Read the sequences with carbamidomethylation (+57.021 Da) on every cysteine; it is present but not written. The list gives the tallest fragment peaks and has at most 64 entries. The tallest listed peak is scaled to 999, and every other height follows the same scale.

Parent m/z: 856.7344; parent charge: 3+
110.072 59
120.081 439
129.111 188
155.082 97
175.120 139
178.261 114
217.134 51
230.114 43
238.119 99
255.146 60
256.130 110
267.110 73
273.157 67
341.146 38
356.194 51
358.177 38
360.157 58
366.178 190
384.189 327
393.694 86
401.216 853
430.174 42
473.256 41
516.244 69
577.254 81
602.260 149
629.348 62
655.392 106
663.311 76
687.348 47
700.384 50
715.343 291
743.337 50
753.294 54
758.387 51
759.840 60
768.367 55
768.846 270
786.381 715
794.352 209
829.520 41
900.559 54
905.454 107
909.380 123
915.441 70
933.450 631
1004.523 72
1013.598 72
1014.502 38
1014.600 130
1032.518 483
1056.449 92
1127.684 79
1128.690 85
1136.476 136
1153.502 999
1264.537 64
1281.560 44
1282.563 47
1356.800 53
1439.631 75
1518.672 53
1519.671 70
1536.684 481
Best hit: HEYTALAFVPGTQPFDMFDPER
Assignment confidence: 0.99
PTMs: none
Chemical formula: C118H166N28O35S
Theoretical neutral mass: 2567.1791 Da
Error: +0.9 ppm
Precursor neutral mass: 2567.181 Da
Peak identities: y9+ = 1153.50, y3+ = 401.22, b7+ = 786.38, b8+ = 933.45, b9+ = 1032.52, y13+ = 1536.68, imm F = 120.08, y3-NH3+ = 384.19, b6+ = 715.34, y13++ = 768.85, y6+ = 794.35, b5+ = 602.26, y1+ = 175.12, y9-NH3+ = 1136.48, y7+ = 909.38, internal PGT = 256.13, a8+ = 905.45, internal PGT-H2O = 238.12, internal PG = 155.08, y8+ = 1056.45, b7++ = 393.69, y9++ = 577.25, y5+ = 663.31, y12+ = 1439.63, b2+ = 267.11, a9+ = 1004.52, y13-NH3+ = 1519.67, b8-H2O+ = 915.44, y4+ = 516.24, y10-NH3+ = 1264.54, y13-H2O++ = 759.84, imm H = 110.07, internal PFD = 360.16, b7-H2O+ = 768.37, internal PFDMFD = 753.29, y13-H2O+ = 1518.67, a7+ = 758.39, a6+ = 687.35, y10+ iso1 = 1282.56, y10+ = 1281.56, internal TQ = 230.11, b3+ = 430.17, b6++ = 358.18, b9-H2O+ = 1014.50

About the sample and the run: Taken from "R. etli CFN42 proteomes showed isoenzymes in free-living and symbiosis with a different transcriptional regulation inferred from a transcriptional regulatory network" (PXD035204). The sample was prepared from Rhizobium etli CFN 42. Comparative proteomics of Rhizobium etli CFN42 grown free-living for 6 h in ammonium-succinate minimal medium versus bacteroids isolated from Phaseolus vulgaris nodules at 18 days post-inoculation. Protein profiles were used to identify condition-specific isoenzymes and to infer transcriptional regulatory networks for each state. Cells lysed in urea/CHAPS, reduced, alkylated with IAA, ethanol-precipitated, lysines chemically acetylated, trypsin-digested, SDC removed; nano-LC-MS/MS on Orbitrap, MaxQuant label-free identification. Conditions of this sample: strain: CFN42; material: free-living cells; setting: free-living culture; time: 6 h growth; medium: minimal medium with ammonium chloride and succinate. The peptides result from digestion with trypsin. Data were collected with HCD fragmentation on LTQ.